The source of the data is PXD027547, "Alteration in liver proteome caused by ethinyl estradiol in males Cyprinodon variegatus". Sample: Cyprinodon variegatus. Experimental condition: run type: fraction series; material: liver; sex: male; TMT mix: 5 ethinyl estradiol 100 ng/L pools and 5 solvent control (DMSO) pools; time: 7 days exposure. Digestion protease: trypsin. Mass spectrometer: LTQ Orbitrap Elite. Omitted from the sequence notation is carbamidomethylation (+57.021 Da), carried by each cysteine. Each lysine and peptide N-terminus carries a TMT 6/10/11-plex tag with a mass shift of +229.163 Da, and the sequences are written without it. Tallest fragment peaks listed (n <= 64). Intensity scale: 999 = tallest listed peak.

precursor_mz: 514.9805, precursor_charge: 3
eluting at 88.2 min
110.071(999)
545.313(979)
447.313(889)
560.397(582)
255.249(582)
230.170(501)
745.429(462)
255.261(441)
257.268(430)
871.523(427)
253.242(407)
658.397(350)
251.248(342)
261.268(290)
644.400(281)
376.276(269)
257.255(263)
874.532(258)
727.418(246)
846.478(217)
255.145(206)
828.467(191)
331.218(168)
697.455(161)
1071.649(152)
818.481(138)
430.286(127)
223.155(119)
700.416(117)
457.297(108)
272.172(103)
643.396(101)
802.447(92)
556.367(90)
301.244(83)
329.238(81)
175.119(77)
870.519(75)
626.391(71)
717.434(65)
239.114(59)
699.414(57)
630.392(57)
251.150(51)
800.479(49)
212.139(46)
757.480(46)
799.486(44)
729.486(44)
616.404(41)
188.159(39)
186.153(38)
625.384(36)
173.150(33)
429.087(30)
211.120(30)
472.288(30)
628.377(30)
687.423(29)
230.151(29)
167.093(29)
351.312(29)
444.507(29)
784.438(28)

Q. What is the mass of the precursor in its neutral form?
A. Result 1541.920 Da; calc: (m/z − 1.00728) × 3.

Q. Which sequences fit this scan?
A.
1. TVDLSTHLAK	99%

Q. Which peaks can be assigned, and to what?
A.
- 376.276: y1 +K
- 447.313: y2 +A
- 560.397: y3 +L
- 697.455: y4 +H
- 331.218: b1 +T
- 430.286: b2 +V
- 545.313: b3 +D
- 658.397: b4 +L
- 745.429: b5 +S
- 846.478: b6 +T
- 727.418: b5-H2O
- 828.467: b6-H2O
- 717.434: a5
- 818.481: a6
- 211.120: TH-CO internal
- 223.155: HL-CO internal
- 239.114: TH internal
- 251.150: HL internal
- 110.071: Imm-H
- 230.170: whole tag

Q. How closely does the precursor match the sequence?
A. Calculated m/z: 514.9800; error: +0.9 ppm.

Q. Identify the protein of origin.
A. Dolichyl-diphosphooligosaccharide--protein glycosyltransferase subunit 1 (A0A3Q2GGC5), residues 35 to 44; number of other genes with the same peptide: 2.

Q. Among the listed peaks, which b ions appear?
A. b1, b2, b3, b4, b5 and b6.

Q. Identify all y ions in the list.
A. y1, y2, y3 and y4.